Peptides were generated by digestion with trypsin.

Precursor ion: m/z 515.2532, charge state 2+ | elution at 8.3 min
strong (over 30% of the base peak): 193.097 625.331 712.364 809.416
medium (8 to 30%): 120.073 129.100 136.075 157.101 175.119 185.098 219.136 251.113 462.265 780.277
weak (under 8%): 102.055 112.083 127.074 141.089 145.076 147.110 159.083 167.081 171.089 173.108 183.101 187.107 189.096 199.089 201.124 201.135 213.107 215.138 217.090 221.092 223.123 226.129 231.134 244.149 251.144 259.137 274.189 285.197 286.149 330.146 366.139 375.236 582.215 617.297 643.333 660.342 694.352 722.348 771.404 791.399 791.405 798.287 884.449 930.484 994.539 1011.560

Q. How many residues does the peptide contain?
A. It contains 9 residues.

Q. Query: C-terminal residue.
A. R (arginine).

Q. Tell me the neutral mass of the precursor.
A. The value is 1028.492 Da, the product of (m/z − 1.00728) and 2.

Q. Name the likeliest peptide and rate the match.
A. GYPSYSTVR, 99%

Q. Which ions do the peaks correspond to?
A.
* 175.12 = y1
* 274.19 = y2
* 375.24 = y3
* 462.27 = y4
* 625.33 = y5
* 712.36 = y6
* 809.42 = y7
* 221.09 = b2
* 223.12 = y4-NH3++
* 694.35 = y6-H2O
* 791.41 = y7-H2O
* 193.10 = a2
* 201.12 = int(TV)
* 136.08 = immonium Y